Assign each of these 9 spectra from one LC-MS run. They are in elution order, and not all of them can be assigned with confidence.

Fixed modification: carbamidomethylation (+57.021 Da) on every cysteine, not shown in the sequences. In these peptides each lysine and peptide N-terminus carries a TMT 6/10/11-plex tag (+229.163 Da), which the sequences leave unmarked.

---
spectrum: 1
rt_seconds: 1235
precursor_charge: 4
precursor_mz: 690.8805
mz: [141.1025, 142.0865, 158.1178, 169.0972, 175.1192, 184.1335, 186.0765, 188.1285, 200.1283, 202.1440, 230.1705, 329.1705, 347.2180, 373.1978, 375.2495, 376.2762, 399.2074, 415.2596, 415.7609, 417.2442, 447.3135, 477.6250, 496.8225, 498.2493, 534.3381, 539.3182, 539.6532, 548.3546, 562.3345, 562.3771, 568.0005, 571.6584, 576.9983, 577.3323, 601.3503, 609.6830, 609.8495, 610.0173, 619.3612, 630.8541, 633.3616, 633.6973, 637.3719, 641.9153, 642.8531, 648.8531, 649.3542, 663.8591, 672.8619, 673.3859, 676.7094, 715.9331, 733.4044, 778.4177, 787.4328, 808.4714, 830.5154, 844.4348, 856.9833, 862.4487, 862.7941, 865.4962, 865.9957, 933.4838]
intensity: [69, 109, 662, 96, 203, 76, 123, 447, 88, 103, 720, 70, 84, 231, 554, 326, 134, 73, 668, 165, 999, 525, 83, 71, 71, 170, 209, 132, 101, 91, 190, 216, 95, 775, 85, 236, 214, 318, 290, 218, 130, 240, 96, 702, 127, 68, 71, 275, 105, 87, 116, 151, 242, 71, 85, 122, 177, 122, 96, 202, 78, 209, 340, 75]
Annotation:
y1 +K 376.2762
y2 +A 447.3135
y4 +GD 619.3612
y5 +N 733.4044
y6 +E 862.4487
y7 +A 933.4838
b4 830.5154
b4++ 415.7609
b8++ 715.9331
b8+++ 477.6250
b10++ +AN 808.4714
b10+++ 539.3182
b12+++ +N[+0.9840]P 610.0173
b14+++ +AE 676.7094
y4-H2O 601.3503
y6-H2O 844.4348
b11-H2O++ 856.9833
tag ion 230.1705
b10+++ isotope 539.6532
Top hit: GKADAGKDANN[+0.9840]PAENGDAK (confidence 0.70); GKADAGKDANNPAENGDAK via the M+1 peak (confidence 0.10); GKADAGKDAN[+0.9840]NPAENGDAK (confidence 0.10)

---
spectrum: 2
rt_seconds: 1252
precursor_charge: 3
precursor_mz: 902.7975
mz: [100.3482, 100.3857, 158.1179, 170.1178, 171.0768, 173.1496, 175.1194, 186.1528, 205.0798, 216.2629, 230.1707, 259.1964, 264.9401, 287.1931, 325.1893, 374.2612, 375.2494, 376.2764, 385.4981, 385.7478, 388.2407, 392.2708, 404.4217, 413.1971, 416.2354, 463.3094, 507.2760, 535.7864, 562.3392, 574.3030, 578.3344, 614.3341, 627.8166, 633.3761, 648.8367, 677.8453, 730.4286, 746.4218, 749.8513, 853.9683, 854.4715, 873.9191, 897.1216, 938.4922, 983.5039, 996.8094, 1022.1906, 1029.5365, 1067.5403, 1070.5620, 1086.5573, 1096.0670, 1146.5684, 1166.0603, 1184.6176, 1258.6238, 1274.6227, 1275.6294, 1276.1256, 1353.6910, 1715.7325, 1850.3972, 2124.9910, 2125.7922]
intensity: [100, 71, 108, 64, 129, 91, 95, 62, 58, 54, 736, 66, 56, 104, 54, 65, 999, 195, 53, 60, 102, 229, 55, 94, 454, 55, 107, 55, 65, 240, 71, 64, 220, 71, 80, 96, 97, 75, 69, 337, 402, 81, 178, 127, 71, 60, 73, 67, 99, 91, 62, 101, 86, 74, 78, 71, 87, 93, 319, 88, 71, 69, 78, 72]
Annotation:
y1 +K 376.2764
y3 +GE 562.3392
y4 +A 633.3761
y5 +P[+15.9949] 746.4218
y8 +P[+15.9949]P[+15.9949]G 1029.5365
y9 +G 1086.5573
y11++ +PP[+15.9949] 648.8367
b1 +G 287.1931
b2 +E 416.2354
b4 +TG 574.3030
b11++ 627.8166
b12 +V 1353.6910
b23++ 1166.0603
b8-NH3 938.4922
a1 259.1964
a2 388.2407
parent-NH3+++ 897.1216
tag ion 230.1707
Top hit: GETGPAGRP[+15.9949]GEVGPP[+15.9949]GP[+15.9949]P[+15.9949]GP[+15.9949]AGEK (confidence 0.30); GETGPAGRP[+15.9949]GEVGP[+15.9949]P[+15.9949]GP[+15.9949]P[+15.9949]GPAGEK (confidence 0.20); GETGPAGRP[+15.9949]GEVGP[+15.9949]P[+15.9949]GPP[+15.9949]GP[+15.9949]AGEK (confidence 0.20)

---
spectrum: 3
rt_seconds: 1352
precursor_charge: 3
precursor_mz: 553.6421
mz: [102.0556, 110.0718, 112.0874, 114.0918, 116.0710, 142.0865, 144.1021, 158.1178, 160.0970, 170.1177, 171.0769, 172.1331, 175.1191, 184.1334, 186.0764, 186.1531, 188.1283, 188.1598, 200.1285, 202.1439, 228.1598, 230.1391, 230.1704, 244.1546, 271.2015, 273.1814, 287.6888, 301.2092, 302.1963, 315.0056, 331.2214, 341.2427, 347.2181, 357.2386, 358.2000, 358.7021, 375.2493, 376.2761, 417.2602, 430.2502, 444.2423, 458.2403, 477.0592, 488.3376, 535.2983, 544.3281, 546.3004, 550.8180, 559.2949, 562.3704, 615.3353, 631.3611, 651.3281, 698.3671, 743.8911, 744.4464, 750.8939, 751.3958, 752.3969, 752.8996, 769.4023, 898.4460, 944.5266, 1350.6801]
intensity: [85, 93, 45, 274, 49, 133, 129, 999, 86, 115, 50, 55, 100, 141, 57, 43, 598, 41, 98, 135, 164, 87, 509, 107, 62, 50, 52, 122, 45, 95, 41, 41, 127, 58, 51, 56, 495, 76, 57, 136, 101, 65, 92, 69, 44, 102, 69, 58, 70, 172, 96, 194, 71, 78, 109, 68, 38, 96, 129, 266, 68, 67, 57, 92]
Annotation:
y1 +K 376.2761
y4 +S[-18.0106]EG 631.3611
y5 +L 744.4464
y7 +AE 944.5266
y8++ +R 550.8180
y9++ +E 615.3353
b1 +A 301.2092
b2 +E 430.2502
b3 +E 559.2949
b4++ +R 358.2000
b6++ +AE 458.2403
y3-H2O 544.3281
b4-NH3 698.3671
b5-NH3 769.4023
b6-NH3 898.4460
imm(E) 102.0556
imm(R-NH3) 112.0874
tag ion 230.1704
Top hit: AEERAELS[-18.0106]EGK (confidence 0.50); AEERAELSE[-18.0106]GK (confidence 0.40)

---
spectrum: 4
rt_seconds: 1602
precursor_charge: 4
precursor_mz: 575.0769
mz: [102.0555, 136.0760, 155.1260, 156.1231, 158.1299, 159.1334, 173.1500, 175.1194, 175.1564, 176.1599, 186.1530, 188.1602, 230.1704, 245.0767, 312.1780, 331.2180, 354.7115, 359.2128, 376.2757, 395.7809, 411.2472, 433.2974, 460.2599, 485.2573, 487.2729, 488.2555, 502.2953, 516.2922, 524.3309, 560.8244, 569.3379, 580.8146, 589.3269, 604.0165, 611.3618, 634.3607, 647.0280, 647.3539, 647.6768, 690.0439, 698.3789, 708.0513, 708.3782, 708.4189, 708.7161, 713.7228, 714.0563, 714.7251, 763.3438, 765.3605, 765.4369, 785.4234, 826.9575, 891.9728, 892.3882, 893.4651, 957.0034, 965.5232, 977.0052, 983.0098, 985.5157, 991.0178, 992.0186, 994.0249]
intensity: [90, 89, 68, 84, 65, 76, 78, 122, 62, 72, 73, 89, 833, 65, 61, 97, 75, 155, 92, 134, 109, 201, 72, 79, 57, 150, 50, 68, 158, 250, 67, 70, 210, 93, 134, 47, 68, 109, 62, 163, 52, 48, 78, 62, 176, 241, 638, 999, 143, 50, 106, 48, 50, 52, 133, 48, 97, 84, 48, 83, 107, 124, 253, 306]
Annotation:
y1 +K 376.2757
y2 +G 433.2974
y3++ +K 395.7809
y5++ +W[+31.9898]E 569.3379
y7++ +EE 698.3789
y9+++ +GK 604.0165
y10+++ +E 647.0280
b1 +E 359.2128
b2 +E 488.2555
b5++ +GKE 516.2922
b6++ +E 580.8146
y5-NH3++ 560.8244
a1 331.2180
a2 460.2599
imm(E) 102.0555
tag ion 230.1704
Top hit: EEGKEEW[+31.9898]EKGK (confidence 0.90)

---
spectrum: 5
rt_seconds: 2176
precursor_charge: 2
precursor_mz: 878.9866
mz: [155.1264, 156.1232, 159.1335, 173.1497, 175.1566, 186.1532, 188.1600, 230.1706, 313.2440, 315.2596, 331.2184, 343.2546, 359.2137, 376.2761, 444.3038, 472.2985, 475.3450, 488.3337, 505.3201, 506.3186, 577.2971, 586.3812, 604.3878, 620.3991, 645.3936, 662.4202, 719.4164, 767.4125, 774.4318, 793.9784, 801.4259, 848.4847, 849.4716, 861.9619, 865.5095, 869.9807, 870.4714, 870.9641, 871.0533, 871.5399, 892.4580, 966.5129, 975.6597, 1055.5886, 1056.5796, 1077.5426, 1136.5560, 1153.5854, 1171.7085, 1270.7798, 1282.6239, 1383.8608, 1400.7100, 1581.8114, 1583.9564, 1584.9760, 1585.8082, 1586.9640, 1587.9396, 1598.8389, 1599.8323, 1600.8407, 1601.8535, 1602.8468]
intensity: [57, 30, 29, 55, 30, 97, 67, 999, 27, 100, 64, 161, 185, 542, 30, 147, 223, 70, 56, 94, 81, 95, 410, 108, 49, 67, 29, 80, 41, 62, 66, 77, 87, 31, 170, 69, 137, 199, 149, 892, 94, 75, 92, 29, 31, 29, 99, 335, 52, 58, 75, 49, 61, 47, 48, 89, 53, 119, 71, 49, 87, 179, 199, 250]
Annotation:
y1 +K 376.2761
y2 +V 475.3450
y3 +E 604.3878
y4 +D 719.4164
y6 +GW[+3.9949] 966.5129
b1 +L 343.2546
b2 +Y 506.3186
b3 +R 662.4202
b5 +EG 848.4847
b7 +W[+3.9949]D 1153.5854
b7++ 577.2971
b8 +E 1282.6239
y3-H2O 586.3812
y5-NH3 892.4580
y7-H2O 1077.5426
b3-NH3 645.3936
b4-NH3 774.4318
b7-NH3 1136.5560
a1 315.2596
parent-H2O++ 869.9807
parent-NH3++ 870.4714
tag ion 230.1706
Top hit: LYREGW[+3.9949]DEVK (confidence 0.90)

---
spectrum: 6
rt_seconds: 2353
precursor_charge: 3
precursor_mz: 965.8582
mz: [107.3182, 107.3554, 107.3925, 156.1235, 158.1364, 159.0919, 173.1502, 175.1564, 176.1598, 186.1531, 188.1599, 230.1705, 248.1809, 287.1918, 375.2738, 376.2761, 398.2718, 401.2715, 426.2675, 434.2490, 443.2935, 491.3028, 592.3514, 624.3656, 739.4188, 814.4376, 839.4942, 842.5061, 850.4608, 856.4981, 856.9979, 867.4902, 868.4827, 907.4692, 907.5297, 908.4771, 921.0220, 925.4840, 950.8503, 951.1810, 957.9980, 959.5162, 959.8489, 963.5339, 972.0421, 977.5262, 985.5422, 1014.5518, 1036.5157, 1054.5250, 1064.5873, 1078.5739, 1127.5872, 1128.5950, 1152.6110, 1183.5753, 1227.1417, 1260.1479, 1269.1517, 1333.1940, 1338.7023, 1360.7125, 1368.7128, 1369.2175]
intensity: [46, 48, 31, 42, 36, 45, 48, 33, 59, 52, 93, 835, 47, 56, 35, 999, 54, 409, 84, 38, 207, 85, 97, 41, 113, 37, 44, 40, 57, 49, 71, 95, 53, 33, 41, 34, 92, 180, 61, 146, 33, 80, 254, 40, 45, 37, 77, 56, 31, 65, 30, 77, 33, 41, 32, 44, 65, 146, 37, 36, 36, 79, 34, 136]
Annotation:
y1 +K 376.2761
y2 +D 491.3028
y3 +T 592.3514
y4 +F 739.4188
y6 +GE 925.4840
y7 +E 1054.5250
y8 +E 1183.5753
y10++ +SK 814.4376
y11++ +W 907.4692
y12++ +T 957.9980
y15++ +PEI 1127.5872
b1 +G 287.1918
b2 +R 443.2935
b6 867.4902
b6++ 434.2490
b11++ 856.4981
b12++ +E 921.0220
b13++ +E 985.5422
b15++ +GE 1078.5739
b18++ +FTD 1260.1479
y7-H2O 1036.5157
b2-NH3 426.2675
b4-NH3 624.3656
b6-NH3 850.4608
b8-NH3 1064.5873
a6 839.4942
parent-H2O+++ 959.5162
parent-NH3+++ 959.8489
imm(W) 159.0919
tag ion 230.1705
b11++ isotope 856.9979
Top hit: GRPTPEITWSKEEGEFTDK via the M+1 peak (confidence 0.99)

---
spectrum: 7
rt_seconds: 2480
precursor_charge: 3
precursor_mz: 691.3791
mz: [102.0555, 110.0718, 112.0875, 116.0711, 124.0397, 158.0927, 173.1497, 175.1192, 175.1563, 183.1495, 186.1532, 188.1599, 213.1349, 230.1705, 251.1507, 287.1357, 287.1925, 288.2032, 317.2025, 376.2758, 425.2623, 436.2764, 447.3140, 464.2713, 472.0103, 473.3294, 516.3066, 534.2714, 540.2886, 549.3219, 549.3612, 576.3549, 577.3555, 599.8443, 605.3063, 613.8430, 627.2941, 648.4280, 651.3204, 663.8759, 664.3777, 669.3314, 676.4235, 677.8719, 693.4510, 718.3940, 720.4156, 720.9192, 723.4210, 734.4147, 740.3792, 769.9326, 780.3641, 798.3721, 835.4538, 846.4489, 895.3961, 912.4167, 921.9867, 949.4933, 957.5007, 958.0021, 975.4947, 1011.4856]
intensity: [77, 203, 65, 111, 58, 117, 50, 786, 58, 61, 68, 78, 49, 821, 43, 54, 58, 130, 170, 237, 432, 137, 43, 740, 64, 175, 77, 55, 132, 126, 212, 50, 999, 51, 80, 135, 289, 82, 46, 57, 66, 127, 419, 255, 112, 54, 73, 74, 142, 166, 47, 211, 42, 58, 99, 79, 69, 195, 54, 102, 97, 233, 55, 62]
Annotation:
y1 +R 175.1192
y4 +MVE 534.2714
y5 +A 605.3063
y6 +L 718.3940
y7 +Q 846.4489
y8 +E 975.4947
y10++ +LK 723.4210
b1 +G 287.1925
b4 +QD[-18.0106]D 627.2941
b5 +L 740.3792
b6++ +K 549.3219
b7++ +E 613.8430
b8++ +Q 677.8719
b9++ +L 734.4147
b10++ +A 769.9326
b11++ +M 835.4538
y1-NH3 158.0927
y2-NH3 287.1357
imm(E) 102.0555
imm(R-NH3) 112.0875
tag ion 230.1705
Top hit: GQD[-18.0106]DLKEQLAMVER (confidence 0.45); GQDD[-18.0106]LKEQLAMVER (confidence 0.45)

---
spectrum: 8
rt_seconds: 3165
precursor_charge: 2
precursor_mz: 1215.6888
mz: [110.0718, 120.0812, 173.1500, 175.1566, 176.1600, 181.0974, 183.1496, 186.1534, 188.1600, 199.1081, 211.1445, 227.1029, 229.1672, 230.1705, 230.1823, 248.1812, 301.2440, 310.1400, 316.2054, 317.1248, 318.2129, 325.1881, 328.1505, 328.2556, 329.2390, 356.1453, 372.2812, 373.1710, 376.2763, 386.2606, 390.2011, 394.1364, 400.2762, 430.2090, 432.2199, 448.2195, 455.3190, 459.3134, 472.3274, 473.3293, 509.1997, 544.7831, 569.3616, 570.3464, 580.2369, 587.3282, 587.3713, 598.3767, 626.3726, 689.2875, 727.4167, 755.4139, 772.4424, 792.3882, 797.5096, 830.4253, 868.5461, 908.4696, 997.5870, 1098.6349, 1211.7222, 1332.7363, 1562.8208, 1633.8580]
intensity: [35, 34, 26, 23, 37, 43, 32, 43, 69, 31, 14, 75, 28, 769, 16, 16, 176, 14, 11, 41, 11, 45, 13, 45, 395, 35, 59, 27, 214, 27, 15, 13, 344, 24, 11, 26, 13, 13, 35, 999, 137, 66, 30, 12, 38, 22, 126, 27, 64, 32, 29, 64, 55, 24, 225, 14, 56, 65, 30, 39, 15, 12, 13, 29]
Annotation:
y1 +K 376.2763
y2 +P 473.3293
y3 +N 587.3713
y5 +PL 797.5096
y6 +A 868.5461
y7 +E 997.5870
y8 +T 1098.6349
y9 +L 1211.7222
b1 +V 329.2390
b2 +A 400.2762
b4 +PE 626.3726
b5 +E 755.4139
b6 +H[+15.9949] 908.4696
b10 1332.7363
b12 +TE 1562.8208
b13 +A 1633.8580
y2-H2O 455.3190
y3-H2O 569.3616
y3-NH3 570.3464
a1 301.2440
a2 372.2812
a4 598.3767
a5 727.4167
int. PT-H2O 181.0974
int. PL-CO 183.1496
int. PT 199.1081
int. PL 211.1445
int. PE 227.1029
int. PLN 325.1881
int. PEE 356.1453
int. PEEH[+15.9949] 509.1997
imm(H) 110.0718
tag ion 230.1705
Top hit: VAPEEH[+15.9949]PTLLTEAPLNPK (confidence 0.75)

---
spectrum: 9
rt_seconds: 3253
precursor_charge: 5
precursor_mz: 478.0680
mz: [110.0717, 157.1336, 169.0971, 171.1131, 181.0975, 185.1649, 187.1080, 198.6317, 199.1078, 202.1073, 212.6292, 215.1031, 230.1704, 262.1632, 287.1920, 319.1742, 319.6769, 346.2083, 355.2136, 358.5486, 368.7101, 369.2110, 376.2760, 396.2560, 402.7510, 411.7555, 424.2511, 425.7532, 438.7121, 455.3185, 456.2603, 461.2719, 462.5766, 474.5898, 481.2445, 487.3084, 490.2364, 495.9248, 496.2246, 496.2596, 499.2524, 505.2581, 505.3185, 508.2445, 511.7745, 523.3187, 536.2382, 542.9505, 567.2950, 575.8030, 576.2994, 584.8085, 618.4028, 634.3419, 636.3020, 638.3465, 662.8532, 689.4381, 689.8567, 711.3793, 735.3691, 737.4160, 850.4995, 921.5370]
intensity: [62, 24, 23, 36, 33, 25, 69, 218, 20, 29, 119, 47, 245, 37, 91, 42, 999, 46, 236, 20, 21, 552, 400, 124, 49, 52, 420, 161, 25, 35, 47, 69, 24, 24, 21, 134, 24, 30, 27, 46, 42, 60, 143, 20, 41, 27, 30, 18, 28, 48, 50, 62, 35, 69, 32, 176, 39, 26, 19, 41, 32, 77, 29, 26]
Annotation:
y1 +K 376.2760
y2 +E 505.3185
y3 +L 618.4028
y4 +A 689.4381
y8++ 584.8085
y9++ +V 634.3419
b1 +G 287.1920
b2 +H 424.2511
b2++ 212.6292
b3 +V 523.3187
b3++ 262.1632
b4 +D 638.3465
b4++ 319.6769
b5 +V 737.4160
b5++ 369.2110
b6 +L 850.4995
b6++ 425.7532
b7 +A 921.5370
b7++ 461.2719
y2-H2O 487.3084
y7-H2O++ 511.7745
y8-H2O++ 575.8030
y8-NH3++ 576.2994
a2 396.2560
int. AP 169.0971
int. PT-CO 171.1131
int. PT-H2O 181.0975
int. VD-CO 187.1080
int. PT 199.1078
int. VD 215.1031
imm(H) 110.0717
tag ion 230.1704
Top hit: GHVDVLAPTVQELAALEK and a calcium ion in place of two protons (+37.947 Da), position not fixed by the fragments (confidence 0.90)

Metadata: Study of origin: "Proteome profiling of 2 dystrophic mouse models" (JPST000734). Source species: Mus musculus. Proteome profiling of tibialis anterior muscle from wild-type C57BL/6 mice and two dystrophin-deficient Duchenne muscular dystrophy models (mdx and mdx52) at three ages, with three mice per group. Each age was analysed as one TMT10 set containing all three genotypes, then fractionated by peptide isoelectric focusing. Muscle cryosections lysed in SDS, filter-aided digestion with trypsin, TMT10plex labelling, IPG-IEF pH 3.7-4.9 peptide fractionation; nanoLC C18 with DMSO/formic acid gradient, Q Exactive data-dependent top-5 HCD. Conditions of this sample: strain: C57BL/6 background; material: tibialis anterior muscle; health: mixed: healthy and Duchenne muscular dystrophy models; time: 16 weeks of age; multiplexed genotypes: wild type, mdx, mdx52 (3 mice each); fraction: IEF fraction 63. enzyme=trypsin. The mass spectrometer used was Q Exactive, with HCD as the fragmentation method.